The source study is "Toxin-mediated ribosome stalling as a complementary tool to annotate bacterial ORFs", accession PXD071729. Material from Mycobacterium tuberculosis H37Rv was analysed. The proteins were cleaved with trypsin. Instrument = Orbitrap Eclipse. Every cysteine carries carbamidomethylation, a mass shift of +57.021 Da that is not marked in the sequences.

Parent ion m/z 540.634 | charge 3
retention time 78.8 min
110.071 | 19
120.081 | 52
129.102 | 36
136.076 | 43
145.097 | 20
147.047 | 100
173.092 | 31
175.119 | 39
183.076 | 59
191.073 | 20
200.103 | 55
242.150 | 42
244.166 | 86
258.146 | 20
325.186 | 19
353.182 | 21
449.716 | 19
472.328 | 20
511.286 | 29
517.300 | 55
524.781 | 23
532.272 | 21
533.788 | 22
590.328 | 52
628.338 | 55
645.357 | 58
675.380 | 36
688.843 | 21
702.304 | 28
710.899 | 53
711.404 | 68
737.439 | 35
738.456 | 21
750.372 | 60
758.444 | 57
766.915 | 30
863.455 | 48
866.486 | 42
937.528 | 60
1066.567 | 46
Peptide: AQAGLLEAEHQAIIR (confident)
PTMs: none
Molecular formula: C70H118N22O22
Matched intensity: 41%
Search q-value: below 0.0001
Protein: ESAT-6-like protein EsxL (esxL, P9WNJ5)
Location: 19-33
Residues the ladder does not order: A1-Q2, G4-L5, H10-Q11, A12-I14
Fragment ions: Imm-H 110.071; y1 175.119; b2-NH3 183.076; b2 200.103; AGL internal 242.150; y4 472.328; y9-H2O²⁺ 524.781; y9²⁺ 533.788; y10²⁺ 590.328; y12²⁺ 675.380; y13²⁺ 710.899; y13²⁺+i 711.404; y6 737.439; y7 866.486; y8 937.528; y9 1066.567